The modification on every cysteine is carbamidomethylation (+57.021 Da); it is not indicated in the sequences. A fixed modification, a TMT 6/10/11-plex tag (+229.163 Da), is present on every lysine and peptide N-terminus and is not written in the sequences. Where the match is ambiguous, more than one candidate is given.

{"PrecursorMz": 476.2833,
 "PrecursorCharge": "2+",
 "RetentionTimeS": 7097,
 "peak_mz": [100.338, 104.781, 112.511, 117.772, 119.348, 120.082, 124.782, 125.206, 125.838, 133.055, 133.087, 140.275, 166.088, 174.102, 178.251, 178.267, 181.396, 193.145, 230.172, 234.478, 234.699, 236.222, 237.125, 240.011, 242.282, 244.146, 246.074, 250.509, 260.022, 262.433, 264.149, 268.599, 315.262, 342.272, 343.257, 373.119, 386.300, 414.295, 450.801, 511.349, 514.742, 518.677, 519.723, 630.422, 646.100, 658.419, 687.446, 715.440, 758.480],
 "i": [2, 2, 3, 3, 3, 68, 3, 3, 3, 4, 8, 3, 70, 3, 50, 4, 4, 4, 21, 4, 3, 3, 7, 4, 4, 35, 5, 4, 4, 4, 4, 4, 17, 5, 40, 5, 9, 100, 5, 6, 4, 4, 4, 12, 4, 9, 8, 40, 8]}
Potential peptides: {"IAPFGAF": "98%"}
PTMs: only the fixed ones; Molecular formula: C45[13C]4H71N8[15N]O10; Precursor error: +9.7 ppm; Matched intensity: 65%; Species: Desulfitobacterium hafniense; Peptide ends: one end was not made by the enzyme; Order not fixed by the main ion series: none
Ion assignments: 120.08 = immonium F, 166.09 = y(1), 230.17 = tag ion, 237.13 = y(2), 315.26 = a(1), 343.26 = b(1), 386.30 = a(2), 414.30 = b(2), 511.35 = b(3), 630.42 = a(4), 658.42 = b(4), 687.45 = a(5), 715.44 = b(5)

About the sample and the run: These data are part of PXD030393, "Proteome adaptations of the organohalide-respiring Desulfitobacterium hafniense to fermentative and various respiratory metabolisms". Taxon: Desulfitobacterium hafniense DCB-2. Experimental condition: strain: DCB-2; material: cells; extract: OFF-Gel peptide fraction; fraction: 03. The sample was digested using trypsin. Instrument used: Orbitrap Fusion Lumos. Fragmentation used: HCD.